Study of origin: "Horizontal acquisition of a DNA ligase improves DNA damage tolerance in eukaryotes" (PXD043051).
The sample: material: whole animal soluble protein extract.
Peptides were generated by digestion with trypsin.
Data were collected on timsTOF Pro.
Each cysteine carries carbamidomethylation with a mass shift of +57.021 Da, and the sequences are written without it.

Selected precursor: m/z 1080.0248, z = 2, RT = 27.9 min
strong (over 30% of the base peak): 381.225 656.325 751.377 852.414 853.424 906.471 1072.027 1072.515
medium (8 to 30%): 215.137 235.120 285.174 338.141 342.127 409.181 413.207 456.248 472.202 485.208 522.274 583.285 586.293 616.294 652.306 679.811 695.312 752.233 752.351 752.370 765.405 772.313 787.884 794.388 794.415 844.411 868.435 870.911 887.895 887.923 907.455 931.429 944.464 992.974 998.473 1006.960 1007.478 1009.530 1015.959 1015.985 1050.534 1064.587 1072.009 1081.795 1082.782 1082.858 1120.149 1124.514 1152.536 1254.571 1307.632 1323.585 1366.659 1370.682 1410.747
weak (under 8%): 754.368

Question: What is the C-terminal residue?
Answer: The residue is lysine (K).

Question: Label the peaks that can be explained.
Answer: 381.225 = y3, 583.285 = y5, 751.377 = y7, 852.414 = y8, 1152.536 = y11, 1366.659 = y13, 752.370 = y14++, 787.884 = y15++, 887.923 = y17++, 944.464 = y18++, 456.248 = b5, 656.325 = b7, 906.471 = b9, 1307.632 = b13, 1006.960 = b20++, 998.473 = b20-NH3++, 235.120 = int PH, 409.181 = int AEAH, 853.424 = y8 isotope

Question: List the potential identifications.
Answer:
1. AAELAEAHITGQDTPASDPHK | 99%